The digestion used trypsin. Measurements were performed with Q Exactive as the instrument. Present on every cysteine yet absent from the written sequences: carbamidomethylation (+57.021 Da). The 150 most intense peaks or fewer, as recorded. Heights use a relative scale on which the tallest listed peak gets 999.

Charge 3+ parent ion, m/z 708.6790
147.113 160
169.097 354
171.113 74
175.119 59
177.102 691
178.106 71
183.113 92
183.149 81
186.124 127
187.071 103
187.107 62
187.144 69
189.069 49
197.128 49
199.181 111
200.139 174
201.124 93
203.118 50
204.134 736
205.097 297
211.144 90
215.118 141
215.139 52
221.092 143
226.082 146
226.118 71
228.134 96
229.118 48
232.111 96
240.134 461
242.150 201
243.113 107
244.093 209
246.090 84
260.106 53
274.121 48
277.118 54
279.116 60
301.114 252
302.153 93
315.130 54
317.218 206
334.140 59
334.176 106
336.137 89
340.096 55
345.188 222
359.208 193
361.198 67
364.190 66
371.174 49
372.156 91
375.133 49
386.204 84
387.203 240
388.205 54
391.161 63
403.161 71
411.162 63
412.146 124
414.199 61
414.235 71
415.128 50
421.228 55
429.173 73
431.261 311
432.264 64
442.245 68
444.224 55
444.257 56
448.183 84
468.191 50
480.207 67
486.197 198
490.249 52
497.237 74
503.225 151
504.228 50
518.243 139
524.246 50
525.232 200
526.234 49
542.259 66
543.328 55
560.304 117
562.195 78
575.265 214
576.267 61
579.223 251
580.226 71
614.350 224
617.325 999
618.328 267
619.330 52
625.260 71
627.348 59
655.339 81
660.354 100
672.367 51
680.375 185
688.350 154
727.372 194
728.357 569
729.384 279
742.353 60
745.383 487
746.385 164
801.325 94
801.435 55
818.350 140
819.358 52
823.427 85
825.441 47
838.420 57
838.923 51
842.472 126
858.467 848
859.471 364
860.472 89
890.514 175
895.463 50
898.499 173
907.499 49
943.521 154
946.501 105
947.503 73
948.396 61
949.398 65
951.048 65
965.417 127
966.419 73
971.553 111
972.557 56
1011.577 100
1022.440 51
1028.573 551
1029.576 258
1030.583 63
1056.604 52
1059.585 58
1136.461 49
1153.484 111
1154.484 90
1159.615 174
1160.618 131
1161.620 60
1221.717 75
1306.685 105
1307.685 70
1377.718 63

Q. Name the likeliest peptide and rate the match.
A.
  GFENMPAAFMGILQGENIGK	firm

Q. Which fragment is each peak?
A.
* 147.11 = y1
* 169.10 = internal-PA
* 171.11 = internal-GI
* 177.10 = a2
* 178.11 = a2 isotope
* 186.12 = y2-H2O
* 187.07 = internal-GE
* 187.11 = y2-NH3
* 189.07 = internal-MG
* 200.14 = internal-NI-CO
* 204.13 = y2
* 205.10 = b2
* 226.08 = internal-EN-H2O
* 228.13 = internal-NI
* 240.13 = internal-PAA
* 242.15 = internal-LQ
* 244.09 = internal-EN
* 246.09 = internal-NM
* 277.12 = internal-FE
* 279.12 = internal-FM
* 301.11 = internal-GEN
* 302.15 = internal-MGI
* 315.13 = internal-QGE
* 317.22 = y3
* 334.14 = b3
* 336.14 = internal-FMG
* 364.19 = y7-H2O(2+)
* 371.17 = internal-MPAA
* 375.13 = internal-ENM
* 387.20 = internal-PAAF
* 388.21 = internal-PAAF isotope
* 391.16 = internal-FEN
* 414.20 = internal-GENI
* 414.24 = y4-NH3
* 421.23 = y8-NH3(2+)
* 429.17 = internal-QGEN
* 431.26 = y4
* 432.26 = y4 isotope
* 448.18 = b4
* 518.24 = internal-PAAFM
* 560.30 = y5
* 562.20 = b5-NH3
* 575.27 = internal-PAAFMG
* 576.27 = internal-PAAFMG isotope
* 579.22 = b5
* 580.23 = b5 isotope
* 617.33 = y6
* 618.33 = y6 isotope
* 619.33 = y6 2nd isotope
* 727.37 = y7-H2O
* 728.36 = y7-NH3
* 745.38 = y7
* 746.39 = y7 isotope
* 801.33 = b8-NH3
* 818.35 = b8
* 819.36 = b8 isotope
* 858.47 = y8
* 859.47 = y8 isotope
* 860.47 = y8 2nd isotope
* 948.40 = b9-NH3
* 949.40 = b9-NH3 isotope
* 965.42 = b9
* 966.42 = b9 isotope
* 971.55 = y9
* 972.56 = y9 isotope
* 1028.57 = y10
* 1029.58 = y10 isotope
* 1030.58 = y10 2nd isotope
* 1136.46 = b11-NH3
* 1153.48 = b11
* 1154.48 = b11 isotope
* 1159.62 = y11
* 1160.62 = y11 isotope
* 1161.62 = y11 2nd isotope
* 1306.69 = y12
* 1307.69 = y12 isotope
* 1377.72 = y13

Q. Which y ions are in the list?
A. y1, y2, y3, y4, y5, y6, y7, y8, y9, y10, y11, y12 and y13.

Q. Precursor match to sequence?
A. Compared with the calculated m/z (708.6799), the error amounts to -1.3 ppm.